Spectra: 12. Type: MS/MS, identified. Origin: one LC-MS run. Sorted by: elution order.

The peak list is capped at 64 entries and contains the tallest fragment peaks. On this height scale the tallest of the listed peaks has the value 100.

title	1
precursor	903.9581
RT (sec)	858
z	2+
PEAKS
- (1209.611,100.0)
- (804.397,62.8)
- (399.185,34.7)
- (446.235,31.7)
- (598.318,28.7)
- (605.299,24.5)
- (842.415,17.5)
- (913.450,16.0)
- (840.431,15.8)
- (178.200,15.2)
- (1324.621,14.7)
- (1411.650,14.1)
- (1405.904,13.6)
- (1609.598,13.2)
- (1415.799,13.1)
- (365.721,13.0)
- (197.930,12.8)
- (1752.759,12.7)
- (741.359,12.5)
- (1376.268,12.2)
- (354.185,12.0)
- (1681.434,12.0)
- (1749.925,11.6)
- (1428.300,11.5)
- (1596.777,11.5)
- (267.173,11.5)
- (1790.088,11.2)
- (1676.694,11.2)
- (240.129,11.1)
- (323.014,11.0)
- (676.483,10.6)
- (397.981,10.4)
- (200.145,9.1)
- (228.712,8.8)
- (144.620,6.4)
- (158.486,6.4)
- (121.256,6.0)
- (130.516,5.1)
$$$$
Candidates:
* KAPVSDPQAATSAHPSSR [90%]
Bonds covered: 8 of 17; Order not shown by the fragments: K1-A2, P3-V4, P7-A9, S12-H14, P15-R18
Marked peaks: y(12) = 1209.611 | y(16)²⁺ = 804.397 | PVSD internal = 399.185 | y(4) = 446.235 | b(6) = 598.318 | y(12)²⁺ = 605.299 | y(8) = 842.415 | y(9) = 913.450 | y(13) = 1324.621 | y(14) = 1411.650 | y(7) = 741.359

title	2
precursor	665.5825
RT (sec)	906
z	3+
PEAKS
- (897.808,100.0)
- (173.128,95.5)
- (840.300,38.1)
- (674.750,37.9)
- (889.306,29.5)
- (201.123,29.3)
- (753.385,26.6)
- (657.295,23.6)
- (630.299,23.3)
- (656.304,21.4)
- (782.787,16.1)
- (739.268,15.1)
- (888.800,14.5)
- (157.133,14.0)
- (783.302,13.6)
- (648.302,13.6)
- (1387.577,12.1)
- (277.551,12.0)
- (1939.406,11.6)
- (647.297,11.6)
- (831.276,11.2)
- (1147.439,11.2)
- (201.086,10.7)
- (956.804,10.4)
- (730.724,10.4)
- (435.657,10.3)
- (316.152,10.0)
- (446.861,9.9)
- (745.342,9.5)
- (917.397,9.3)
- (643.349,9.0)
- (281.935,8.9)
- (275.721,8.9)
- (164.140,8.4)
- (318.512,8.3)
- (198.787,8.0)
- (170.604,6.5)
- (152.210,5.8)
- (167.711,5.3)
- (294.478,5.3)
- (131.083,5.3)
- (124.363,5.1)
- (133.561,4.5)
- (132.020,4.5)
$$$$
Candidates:
* SLDDSEEDDDEDSGHSSR [90%]
Bonds covered: 6 of 17; Order not shown by the fragments: S1-L2, E7-D12, S13-R18
Marked peaks: y(16)²⁺ = 897.808 | a(2) = 173.128 | y(15)²⁺ = 840.300 | y(12)²⁺ = 674.750 | y(16)-NH3²⁺ = 889.306 | b(2) = 201.123 | y(6) = 630.299 | y(14)²⁺ = 782.787 | y(13)²⁺ = 739.268 | y(16)-H2O²⁺ = 888.800 | b(3) = 316.152

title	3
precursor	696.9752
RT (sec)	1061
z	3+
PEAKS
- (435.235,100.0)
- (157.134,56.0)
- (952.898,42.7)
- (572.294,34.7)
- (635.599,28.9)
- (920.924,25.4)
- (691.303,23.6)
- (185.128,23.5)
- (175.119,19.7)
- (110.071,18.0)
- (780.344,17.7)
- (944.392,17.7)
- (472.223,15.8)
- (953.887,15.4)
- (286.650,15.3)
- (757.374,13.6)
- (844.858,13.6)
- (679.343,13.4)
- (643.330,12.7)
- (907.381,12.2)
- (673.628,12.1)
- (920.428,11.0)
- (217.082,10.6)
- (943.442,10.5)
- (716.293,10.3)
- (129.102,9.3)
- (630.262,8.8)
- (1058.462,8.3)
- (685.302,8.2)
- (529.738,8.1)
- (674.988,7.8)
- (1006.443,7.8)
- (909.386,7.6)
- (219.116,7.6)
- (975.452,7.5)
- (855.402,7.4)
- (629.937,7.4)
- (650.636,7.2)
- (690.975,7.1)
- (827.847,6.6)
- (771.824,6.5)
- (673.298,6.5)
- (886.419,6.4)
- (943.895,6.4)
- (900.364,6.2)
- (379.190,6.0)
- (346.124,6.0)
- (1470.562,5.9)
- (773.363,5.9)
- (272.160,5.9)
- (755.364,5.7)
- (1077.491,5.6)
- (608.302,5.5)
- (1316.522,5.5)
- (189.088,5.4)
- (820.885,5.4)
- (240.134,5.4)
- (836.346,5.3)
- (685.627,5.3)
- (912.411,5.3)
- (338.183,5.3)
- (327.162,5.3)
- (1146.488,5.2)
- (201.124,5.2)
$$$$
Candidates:
* ALSEEKDEEDGENAHPYR [99%]
Bonds covered: 16 of 17; Order not shown by the fragments: none
Marked peaks: y(3) = 435.235 | a(2) = 157.134 | y(16)²⁺ = 952.898 | y(4) = 572.294 | y(16)³⁺ = 635.599 | precursor-NH3³⁺ = 691.303 | b(2) = 185.128 | y(1) = 175.119 | immonium H = 110.071 | y(13)²⁺ = 780.344 | y(16)-NH3²⁺ = 944.392 | y(8)²⁺ = 472.223 | y(4)²⁺ = 286.650 | y(6) = 757.374 | y(14)²⁺ = 844.858 | y(5) = 643.330 | y(17)³⁺ iso1 = 673.628 | SE internal = 217.082 | y(8) = 943.442 | y(12)²⁺ = 716.293 | y(9) = 1058.462 | y(9)²⁺ = 529.738 | y(15)²⁺ = 909.386 | precursor-H2O³⁺ = 690.975 | b(15)²⁺ = 827.847 | y(13)-NH3²⁺ = 771.824 | y(17)³⁺ = 673.298 | y(7) = 886.419 | y(16)-H2O²⁺ = 943.895 | y(6)²⁺ = 379.190 | SEE internal = 346.124 | b(7) = 773.363 | b(3) = 272.160 | b(7)-H2O = 755.364 | SE-CO internal = 189.088 | y(14)-NH3²⁺ = 836.346 | y(2) = 338.183 | b(10) = 1146.488 | LS internal = 201.124

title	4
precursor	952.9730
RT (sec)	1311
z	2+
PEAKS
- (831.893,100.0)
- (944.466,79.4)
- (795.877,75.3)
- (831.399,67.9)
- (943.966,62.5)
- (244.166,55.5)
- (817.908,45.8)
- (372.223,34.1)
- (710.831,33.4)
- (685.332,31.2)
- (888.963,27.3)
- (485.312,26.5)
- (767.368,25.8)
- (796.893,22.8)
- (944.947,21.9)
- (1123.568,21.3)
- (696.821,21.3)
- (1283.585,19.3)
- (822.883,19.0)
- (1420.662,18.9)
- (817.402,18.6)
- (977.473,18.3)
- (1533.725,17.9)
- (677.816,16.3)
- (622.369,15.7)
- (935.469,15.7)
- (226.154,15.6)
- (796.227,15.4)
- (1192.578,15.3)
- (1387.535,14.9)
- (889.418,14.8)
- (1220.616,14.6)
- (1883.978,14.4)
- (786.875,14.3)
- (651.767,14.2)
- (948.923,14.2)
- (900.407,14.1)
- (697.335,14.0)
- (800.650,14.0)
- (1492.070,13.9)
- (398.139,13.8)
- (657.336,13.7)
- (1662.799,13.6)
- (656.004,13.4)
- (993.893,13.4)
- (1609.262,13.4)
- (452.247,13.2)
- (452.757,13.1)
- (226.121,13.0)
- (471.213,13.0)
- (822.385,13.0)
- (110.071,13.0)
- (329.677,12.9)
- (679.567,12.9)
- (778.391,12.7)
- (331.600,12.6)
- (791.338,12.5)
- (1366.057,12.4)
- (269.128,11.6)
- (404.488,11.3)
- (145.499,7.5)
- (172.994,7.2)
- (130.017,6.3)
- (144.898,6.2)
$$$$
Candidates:
* ERSPQSPGGNIC[Carbamidomethyl]HLGAPK [90%]
Bonds covered: 7 of 17; Order not shown by the fragments: E1-S6, P7-I11, P17-K18
Marked peaks: precursor-NH3²⁺ = 944.466 | b(15)²⁺ = 795.877 | b(16)²⁺ = 831.399 | precursor-H2O²⁺ = 943.966 | y(2) = 244.166 | y(4) = 372.223 | b(13)²⁺ = 710.831 | b(6) = 685.332 | y(5) = 485.312 | b(14)²⁺ = 767.368 | b(11) = 1123.568 | b(12) = 1283.585 | b(16)-NH3²⁺ = 822.883 | b(13) = 1420.662 | b(14) = 1533.725 | y(6) = 622.369 | y(2)-H2O = 226.154 | y(12) = 1220.616 | b(15)-H2O²⁺ = 786.875 | a(6) = 657.336 | PQ internal = 226.121 | b(8)-NH3 = 822.385 | immonium H = 110.071 | b(2)-NH3 = 269.128

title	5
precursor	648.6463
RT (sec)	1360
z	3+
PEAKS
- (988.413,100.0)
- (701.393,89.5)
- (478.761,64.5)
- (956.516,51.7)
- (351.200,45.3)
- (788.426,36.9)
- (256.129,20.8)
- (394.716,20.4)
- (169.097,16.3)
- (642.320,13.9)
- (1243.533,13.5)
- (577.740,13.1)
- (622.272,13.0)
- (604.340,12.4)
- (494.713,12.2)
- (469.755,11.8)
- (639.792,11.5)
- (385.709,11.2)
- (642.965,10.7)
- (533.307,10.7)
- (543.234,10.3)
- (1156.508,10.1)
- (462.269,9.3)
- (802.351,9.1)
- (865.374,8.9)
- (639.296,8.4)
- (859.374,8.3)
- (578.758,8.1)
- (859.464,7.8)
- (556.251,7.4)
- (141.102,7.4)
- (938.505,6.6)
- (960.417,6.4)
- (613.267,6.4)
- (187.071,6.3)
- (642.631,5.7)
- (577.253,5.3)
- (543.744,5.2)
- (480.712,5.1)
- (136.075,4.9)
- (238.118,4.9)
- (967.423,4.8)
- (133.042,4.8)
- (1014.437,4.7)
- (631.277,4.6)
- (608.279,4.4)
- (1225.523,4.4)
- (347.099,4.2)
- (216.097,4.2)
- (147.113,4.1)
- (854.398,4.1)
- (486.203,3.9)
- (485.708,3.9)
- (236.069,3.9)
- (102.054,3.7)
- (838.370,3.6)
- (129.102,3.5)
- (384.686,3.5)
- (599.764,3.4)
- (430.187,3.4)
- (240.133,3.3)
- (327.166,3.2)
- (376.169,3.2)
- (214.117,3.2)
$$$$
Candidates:
* LREQDC[Carbamidomethyl]GEPASPAASISR [99%]
Bonds covered: 10 of 17; Order not shown by the fragments: L1-D5, S15-R18
Marked peaks: b(8) = 988.413 | y(7) = 701.393 | y(10)²⁺ = 478.761 | y(10) = 956.516 | y(7)²⁺ = 351.200 | y(8) = 788.426 | PAS internal = 256.129 | y(8)²⁺ = 394.716 | PA internal = 169.097 | b(5) = 642.320 | b(11) = 1243.533 | b(11)²⁺ = 622.272 | y(6) = 604.340 | b(8)²⁺ = 494.713 | y(10)-H2O²⁺ = 469.755 | y(8)-H2O²⁺ = 385.709 | precursor-NH3³⁺ = 642.965 | y(5) = 533.307 | b(9)²⁺ = 543.234 | b(10) = 1156.508 | y(4) = 462.269 | b(6) = 802.351 | b(7) = 859.374 | b(10)²⁺ = 578.758 | y(9) = 859.464 | PA-CO internal = 141.102 | y(10)-H2O = 938.505 | a(8) = 960.417 | b(11)-H2O²⁺ = 613.267 | GE internal = 187.071 | PAS-H2O internal = 238.118 | immonium C(cam) = 133.042 | b(11)-H2O = 1225.523 | C[Carbamidomethyl]GE internal = 347.099 | b(8)-H2O²⁺ = 485.708 | immonium E = 102.054 | b(7)²⁺ = 430.187 | PAA internal = 240.133 | ASPA internal = 327.166

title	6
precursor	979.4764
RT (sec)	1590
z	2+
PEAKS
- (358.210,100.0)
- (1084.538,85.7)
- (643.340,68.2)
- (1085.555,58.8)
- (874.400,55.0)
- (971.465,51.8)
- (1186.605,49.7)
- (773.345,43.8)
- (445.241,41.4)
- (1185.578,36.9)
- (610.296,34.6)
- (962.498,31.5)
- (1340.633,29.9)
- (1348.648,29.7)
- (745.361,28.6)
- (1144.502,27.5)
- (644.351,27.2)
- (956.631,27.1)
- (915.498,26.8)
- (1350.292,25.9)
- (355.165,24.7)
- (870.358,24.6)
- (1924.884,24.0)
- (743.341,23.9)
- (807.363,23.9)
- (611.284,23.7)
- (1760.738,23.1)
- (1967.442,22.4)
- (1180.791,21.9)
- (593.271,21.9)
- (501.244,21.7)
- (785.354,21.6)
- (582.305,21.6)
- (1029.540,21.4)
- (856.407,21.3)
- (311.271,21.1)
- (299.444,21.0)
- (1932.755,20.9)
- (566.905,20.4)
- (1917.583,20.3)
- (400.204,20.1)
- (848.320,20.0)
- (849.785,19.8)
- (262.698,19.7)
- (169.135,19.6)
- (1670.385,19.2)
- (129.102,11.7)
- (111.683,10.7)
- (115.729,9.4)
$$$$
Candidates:
* LSGNTHYTPLC[Carbamidomethyl]APTSPNK [90%]
Bonds covered: 8 of 17; Order not shown by the fragments: L1-H6, C11-A12, P13-T14, P16-K18
Marked peaks: y(3) = 358.210 | b(10) = 1084.538 | y(6) = 643.340 | b(8) = 874.400 | b(9) = 971.465 | b(7) = 773.345 | y(4) = 445.241 | y(11) = 1185.578 | b(6) = 610.296 | y(12) = 1348.648 | a(7) = 745.361 | b(4)-NH3 = 355.165 | b(6)-NH3 = 593.271 | b(8)-H2O = 856.407 | y(1)-H2O = 129.102

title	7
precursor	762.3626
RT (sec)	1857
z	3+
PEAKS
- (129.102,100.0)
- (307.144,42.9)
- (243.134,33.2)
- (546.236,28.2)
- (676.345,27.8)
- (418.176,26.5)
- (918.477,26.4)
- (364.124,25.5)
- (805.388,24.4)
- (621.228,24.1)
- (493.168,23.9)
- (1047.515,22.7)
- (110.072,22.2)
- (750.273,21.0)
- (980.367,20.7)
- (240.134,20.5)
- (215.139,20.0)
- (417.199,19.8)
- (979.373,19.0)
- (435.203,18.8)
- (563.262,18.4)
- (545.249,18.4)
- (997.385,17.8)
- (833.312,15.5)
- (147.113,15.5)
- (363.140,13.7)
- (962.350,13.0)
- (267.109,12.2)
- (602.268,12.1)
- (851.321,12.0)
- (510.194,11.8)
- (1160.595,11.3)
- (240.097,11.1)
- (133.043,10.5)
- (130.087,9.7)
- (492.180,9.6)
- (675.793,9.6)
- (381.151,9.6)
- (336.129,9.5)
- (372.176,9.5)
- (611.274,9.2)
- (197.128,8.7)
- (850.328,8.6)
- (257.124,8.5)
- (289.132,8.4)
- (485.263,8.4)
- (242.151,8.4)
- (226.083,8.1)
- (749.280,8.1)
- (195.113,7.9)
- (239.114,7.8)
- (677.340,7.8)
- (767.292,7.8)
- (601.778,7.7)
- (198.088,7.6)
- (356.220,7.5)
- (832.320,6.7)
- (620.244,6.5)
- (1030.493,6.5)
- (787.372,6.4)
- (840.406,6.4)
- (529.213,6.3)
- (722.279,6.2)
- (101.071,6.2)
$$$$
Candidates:
* QDHEQETEKLELEIQQC[Carbamidomethyl]K [99%]
Bonds covered: 13 of 17; Order not shown by the fragments: Q1-H3, Q5-E6, T7-E8
Marked peaks: y(1)-H2O = 129.102 | y(2) = 307.144 | LE internal = 243.134 | y(4)-NH3 = 546.236 | y(5) = 676.345 | y(3)-NH3 = 418.176 | y(7) = 918.477 | b(3)-NH3 = 364.124 | y(6) = 805.388 | b(5)-NH3 = 621.228 | b(4)-NH3 = 493.168 | y(8) = 1047.515 | immonium H = 110.072 | b(6)-NH3 = 750.273 | b(8)-NH3 = 980.367 | LE-CO internal = 215.139 | b(8)-H2O = 979.373 | y(3) = 435.203 | y(4) = 563.262 | y(4)-H2O = 545.249 | b(8) = 997.385 | y(1) = 147.113 | b(3)-H2O = 363.140 | HE internal = 267.109 | b(7)-NH3 = 851.321 | b(4) = 510.194 | y(9) = 1160.595 | immonium C(cam) = 133.043 | y(1)-NH3 = 130.087 | b(4)-H2O = 492.180 | b(11)-NH3²⁺ = 675.793 | b(3) = 381.151 | ELE internal = 372.176 | b(10)-NH3²⁺ = 611.274 | b(7)-H2O = 850.328 | QQ internal = 257.124 | y(2)-H2O = 289.132 | LELE internal = 485.263 | IQ internal = 242.151 | b(2)-H2O = 226.083 | b(6)-H2O = 749.280 | HE-CO internal = 239.114 | b(6) = 767.292 | LEL internal = 356.220 | b(5)-H2O = 620.244 | y(8)-NH3 = 1030.493 | y(6)-H2O = 787.372 | a(1) = 101.071

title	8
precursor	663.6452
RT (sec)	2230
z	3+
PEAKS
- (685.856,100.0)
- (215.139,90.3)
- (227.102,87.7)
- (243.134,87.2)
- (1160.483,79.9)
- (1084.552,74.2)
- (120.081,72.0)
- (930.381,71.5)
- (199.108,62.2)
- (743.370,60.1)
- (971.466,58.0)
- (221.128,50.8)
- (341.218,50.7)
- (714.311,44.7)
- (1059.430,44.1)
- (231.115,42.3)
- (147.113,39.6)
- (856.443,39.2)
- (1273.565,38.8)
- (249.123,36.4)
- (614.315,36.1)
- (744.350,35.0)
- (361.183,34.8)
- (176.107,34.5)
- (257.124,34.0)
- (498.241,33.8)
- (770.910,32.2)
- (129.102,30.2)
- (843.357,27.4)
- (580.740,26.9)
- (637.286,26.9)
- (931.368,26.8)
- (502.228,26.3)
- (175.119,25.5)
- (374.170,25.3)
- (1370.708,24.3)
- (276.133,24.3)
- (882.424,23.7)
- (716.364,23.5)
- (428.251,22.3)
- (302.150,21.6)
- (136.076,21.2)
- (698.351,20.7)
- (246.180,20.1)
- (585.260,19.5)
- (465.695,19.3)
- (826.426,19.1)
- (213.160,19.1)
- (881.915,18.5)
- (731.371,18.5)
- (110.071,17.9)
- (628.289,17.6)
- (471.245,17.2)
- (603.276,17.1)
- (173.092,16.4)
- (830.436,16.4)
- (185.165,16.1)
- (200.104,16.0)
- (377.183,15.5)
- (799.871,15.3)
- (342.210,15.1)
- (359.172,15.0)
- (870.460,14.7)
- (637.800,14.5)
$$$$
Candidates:
* PEFQTLLTESESEHGER [99%]
Bonds covered: 13 of 16; Order not shown by the fragments: P1-E2, S12-E13, G15-E16
Marked peaks: TL internal = 215.139 | b(2) = 227.102 | y(10) = 1160.483 | immonium F = 120.081 | y(8) = 930.381 | a(2) = 199.108 | y(6) = 714.311 | y(9) = 1059.430 | y(11) = 1273.565 | y(13)²⁺ = 744.350 | y(3) = 361.183 | y(4) = 498.241 | y(7) = 843.357 | y(10)²⁺ = 580.740 | y(11)²⁺ = 637.286 | b(4) = 502.228 | y(1) = 175.119 | b(3) = 374.170 | FQ internal = 276.133 | y(15)²⁺ iso1 = 882.424 | b(6) = 716.364 | b(6)-H2O = 698.351 | b(5)-H2O = 585.260 | y(8)²⁺ = 465.695 | y(15)²⁺ = 881.915 | immonium H = 110.071 | b(5) = 603.276 | FQT internal = 377.183 | y(14)-NH3²⁺ = 799.871 | FQT-H2O internal = 359.172

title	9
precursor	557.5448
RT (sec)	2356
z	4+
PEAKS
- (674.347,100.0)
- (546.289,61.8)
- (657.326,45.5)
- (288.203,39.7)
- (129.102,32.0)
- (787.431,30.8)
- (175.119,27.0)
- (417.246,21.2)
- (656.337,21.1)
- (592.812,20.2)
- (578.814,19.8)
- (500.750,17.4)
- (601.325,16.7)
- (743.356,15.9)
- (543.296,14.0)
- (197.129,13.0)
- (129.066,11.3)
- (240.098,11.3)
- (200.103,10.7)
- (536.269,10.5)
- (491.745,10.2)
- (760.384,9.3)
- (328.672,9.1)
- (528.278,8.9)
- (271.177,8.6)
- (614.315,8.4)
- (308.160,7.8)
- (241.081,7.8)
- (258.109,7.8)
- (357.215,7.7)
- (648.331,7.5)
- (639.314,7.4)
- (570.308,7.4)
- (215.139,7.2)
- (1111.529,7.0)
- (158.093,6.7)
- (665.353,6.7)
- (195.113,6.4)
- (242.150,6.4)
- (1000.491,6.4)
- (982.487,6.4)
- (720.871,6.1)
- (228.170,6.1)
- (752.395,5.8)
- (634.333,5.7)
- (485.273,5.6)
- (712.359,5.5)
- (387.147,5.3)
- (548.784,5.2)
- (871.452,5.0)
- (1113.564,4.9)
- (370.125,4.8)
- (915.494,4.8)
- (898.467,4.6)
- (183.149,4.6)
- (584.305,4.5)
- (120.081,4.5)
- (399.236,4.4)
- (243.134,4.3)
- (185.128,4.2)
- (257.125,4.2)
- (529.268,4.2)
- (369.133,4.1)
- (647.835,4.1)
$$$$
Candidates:
* KVEQEEKEIAQQLQEELR [99%]
Bonds covered: 15 of 17; Order not shown by the fragments: K1-V2, I9-A10
Marked peaks: y(5) = 674.347 | y(4) = 546.289 | y(5)-NH3 = 657.326 | y(2) = 288.203 | y(6) = 787.431 | y(1) = 175.119 | y(3) = 417.246 | y(5)-H2O = 656.337 | b(10)²⁺ = 592.812 | b(8)²⁺ = 500.750 | b(6) = 743.356 | EQ-H2O internal = 240.098 | AQ internal = 200.103 | b(8)-H2O²⁺ = 491.745 | y(5)-H2O²⁺ = 328.672 | y(4)-H2O = 528.278 | y(2)-NH3 = 271.177 | b(5) = 614.315 | EQ internal = 258.109 | b(3) = 357.215 | b(11)-NH3²⁺ = 648.331 | EI-CO internal = 215.139 | y(1)-NH3 = 158.093 | QL internal = 242.150 | b(8) = 1000.491 | b(8)-H2O = 982.487 | b(12)²⁺ = 720.871 | b(2) = 228.170 | b(4) = 485.273 | b(12)-NH3²⁺ = 712.359 | b(9)-NH3²⁺ = 548.784 | b(7) = 871.452 | y(7) = 915.494 | y(7)-NH3 = 898.467 | y(3)-H2O = 399.236 | EI internal = 243.134 | IA internal = 185.128 | QQ internal = 257.125 | b(11)-H2O²⁺ = 647.835

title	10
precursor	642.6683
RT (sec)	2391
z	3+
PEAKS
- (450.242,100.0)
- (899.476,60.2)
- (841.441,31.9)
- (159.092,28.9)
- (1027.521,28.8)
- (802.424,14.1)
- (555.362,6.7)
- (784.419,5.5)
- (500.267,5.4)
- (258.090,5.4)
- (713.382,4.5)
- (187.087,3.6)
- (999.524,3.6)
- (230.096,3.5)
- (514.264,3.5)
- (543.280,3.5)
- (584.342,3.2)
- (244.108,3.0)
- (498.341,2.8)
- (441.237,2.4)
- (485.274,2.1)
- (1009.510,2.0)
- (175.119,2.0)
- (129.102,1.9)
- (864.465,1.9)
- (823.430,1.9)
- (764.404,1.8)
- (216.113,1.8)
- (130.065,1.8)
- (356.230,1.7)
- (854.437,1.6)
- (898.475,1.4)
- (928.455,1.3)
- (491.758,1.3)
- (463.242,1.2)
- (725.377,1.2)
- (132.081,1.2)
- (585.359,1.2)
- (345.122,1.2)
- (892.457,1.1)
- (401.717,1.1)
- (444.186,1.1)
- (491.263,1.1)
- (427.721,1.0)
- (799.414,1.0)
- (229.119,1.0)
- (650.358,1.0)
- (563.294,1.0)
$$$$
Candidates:
* KAGVEVEAGWPC[Carbamidomethyl]SGPLLR [99%]
Bonds covered: 11 of 17; Order not shown by the fragments: K1-V4, C12-S13, P15-L17
Marked peaks: y(8)²⁺ = 450.242 | y(8) = 899.476 | b(9) = 841.441 | immonium W = 159.092 | b(10) = 1027.521 | y(7) = 802.424 | y(5) = 555.362 | b(8) = 784.419 | PC[Carbamidomethyl] internal = 258.090 | b(7) = 713.382 | a(10) = 999.524 | PC[Carbamidomethyl]-CO internal = 230.096 | b(10)²⁺ = 514.264 | y(9)²⁺ = 543.280 | b(6) = 584.342 | GW internal = 244.108 | y(4) = 498.341 | y(8)-H2O²⁺ = 441.237 | b(5) = 485.274 | b(10)-H2O = 1009.510 | y(1) = 175.119 | b(9)-H2O = 823.430 | GW-CO internal = 216.113 | b(4) = 356.230 | PC[Carbamidomethyl]S internal = 345.122 | y(7)²⁺ = 401.717 | EAGW internal = 444.186 | VE internal = 229.119

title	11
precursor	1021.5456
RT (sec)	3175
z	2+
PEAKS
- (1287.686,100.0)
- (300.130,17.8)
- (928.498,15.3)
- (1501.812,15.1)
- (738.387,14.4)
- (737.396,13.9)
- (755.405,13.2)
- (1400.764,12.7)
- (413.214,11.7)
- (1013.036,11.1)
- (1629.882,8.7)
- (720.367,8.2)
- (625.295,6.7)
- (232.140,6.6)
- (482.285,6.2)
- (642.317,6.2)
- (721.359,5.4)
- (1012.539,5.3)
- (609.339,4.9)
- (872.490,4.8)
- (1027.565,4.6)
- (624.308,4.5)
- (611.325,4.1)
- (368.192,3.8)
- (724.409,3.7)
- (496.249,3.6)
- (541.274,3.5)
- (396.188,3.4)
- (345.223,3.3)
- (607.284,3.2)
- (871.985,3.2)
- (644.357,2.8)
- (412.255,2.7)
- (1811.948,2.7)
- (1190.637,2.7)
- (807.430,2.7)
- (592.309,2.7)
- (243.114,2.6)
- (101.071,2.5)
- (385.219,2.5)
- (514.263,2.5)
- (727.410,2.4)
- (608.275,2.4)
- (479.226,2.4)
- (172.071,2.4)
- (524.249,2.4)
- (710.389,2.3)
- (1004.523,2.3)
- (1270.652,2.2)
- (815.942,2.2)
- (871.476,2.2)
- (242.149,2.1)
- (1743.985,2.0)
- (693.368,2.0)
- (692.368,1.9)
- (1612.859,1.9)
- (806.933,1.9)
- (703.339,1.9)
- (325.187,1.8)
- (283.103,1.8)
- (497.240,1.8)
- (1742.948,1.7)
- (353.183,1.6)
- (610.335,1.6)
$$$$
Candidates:
* GNQLQTLPYVGFLEHIGR [99%]
Bonds covered: 15 of 17; Order not shown by the fragments: G1-N2, G17-R18
Marked peaks: y(11) = 1287.686 | b(3) = 300.130 | y(8) = 928.498 | y(13) = 1501.812 | b(7)-NH3 = 738.387 | b(7)-H2O = 737.396 | b(7) = 755.405 | y(12) = 1400.764 | b(4) = 413.214 | precursor-NH3²⁺ = 1013.036 | y(14) = 1629.882 | b(6)-NH3 = 625.295 | y(2) = 232.140 | y(4) = 482.285 | b(6) = 642.317 | precursor-H2O²⁺ = 1012.539 | y(15)²⁺ iso1 = 872.490 | y(9) = 1027.565 | b(6)-H2O = 624.308 | y(5) = 611.325 | y(6) = 724.409 | b(5) = 541.274 | b(4)-NH3 = 396.188 | y(3) = 345.223 | y(15)²⁺ = 871.985 | y(10) = 1190.637 | y(14)-NH3²⁺ iso1 = 807.430 | immonium Q = 101.071 | a(4) = 385.219 | a(7) = 727.410 | b(2) = 172.071 | b(5)-NH3 = 524.249 | y(11)-NH3 = 1270.652 | y(7) = 871.476 | QL internal = 242.149 | y(12)-NH3²⁺ = 692.368 | y(14)-NH3 = 1612.859 | y(14)-NH3²⁺ = 806.933 | b(3)-NH3 = 283.103 | y(15) = 1742.948

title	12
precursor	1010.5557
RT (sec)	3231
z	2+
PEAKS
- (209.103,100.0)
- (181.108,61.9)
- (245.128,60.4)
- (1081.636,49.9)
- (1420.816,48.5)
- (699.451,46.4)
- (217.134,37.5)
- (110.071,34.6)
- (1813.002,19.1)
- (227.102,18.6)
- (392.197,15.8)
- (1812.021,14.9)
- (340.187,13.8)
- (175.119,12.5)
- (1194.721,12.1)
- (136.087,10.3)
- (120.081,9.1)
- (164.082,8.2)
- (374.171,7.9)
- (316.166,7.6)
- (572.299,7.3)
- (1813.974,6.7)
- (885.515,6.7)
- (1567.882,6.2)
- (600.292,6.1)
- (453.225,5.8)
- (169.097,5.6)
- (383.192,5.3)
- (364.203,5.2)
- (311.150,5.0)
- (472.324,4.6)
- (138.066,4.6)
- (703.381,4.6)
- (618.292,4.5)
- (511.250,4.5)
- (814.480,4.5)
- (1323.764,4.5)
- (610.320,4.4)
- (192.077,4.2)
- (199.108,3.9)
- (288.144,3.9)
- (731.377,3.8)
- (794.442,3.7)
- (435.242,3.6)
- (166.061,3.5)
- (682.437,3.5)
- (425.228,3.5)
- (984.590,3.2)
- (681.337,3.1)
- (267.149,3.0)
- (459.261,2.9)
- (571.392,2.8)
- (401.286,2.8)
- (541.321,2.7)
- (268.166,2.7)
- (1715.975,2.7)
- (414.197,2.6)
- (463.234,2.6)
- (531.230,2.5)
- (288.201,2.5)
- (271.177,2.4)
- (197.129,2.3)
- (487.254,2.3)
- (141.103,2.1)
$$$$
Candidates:
* HAPFFPELPVADQVALLR [99%]
Bonds covered: 15 of 17; Order not shown by the fragments: H1-A2, P3-F4
Marked peaks: b(2) = 209.103 | a(2) = 181.108 | PF internal = 245.128 | y(10) = 1081.636 | y(13) = 1420.816 | y(6) = 699.451 | PF-CO internal = 217.134 | immonium H = 110.071 | PE internal = 227.102 | PFF internal = 392.197 | y(16) = 1812.021 | PEL internal = 340.187 | y(1) = 175.119 | y(11) = 1194.721 | immonium F = 120.081 | FPE internal = 374.171 | APF internal = 316.166 | a(5) = 572.299 | y(8) = 885.515 | y(14) = 1567.882 | b(5) = 600.292 | b(4) = 453.225 | AP internal = 169.097 | PVAD internal = 383.192 | y(4) = 472.324 | PFFPE internal = 618.292 | PVADQ internal = 511.250 | y(7) = 814.480 | y(12) = 1323.764 | PVADQV internal = 610.320 | PE-CO internal = 199.108 | b(3)-H2O = 288.144 | PFFPEL internal = 731.377 | a(4) = 425.228 | y(9) = 984.590 | y(5) = 571.392 | y(3) = 401.286 | y(10)²⁺ = 541.321 | PVA internal = 268.166 | VADQ internal = 414.197 | APFF internal = 463.234 | y(2) = 288.201 | y(2)-NH3 = 271.177 | PV internal = 197.129 | FPEL internal = 487.254 | AP-CO internal = 141.103

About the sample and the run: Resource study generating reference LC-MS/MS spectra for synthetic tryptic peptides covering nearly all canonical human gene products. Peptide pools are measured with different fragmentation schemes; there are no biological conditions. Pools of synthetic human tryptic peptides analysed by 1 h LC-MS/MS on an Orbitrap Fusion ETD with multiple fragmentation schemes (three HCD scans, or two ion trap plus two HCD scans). The sample: run type: standard. Fragmentation | HCD. Material: synthetic peptides.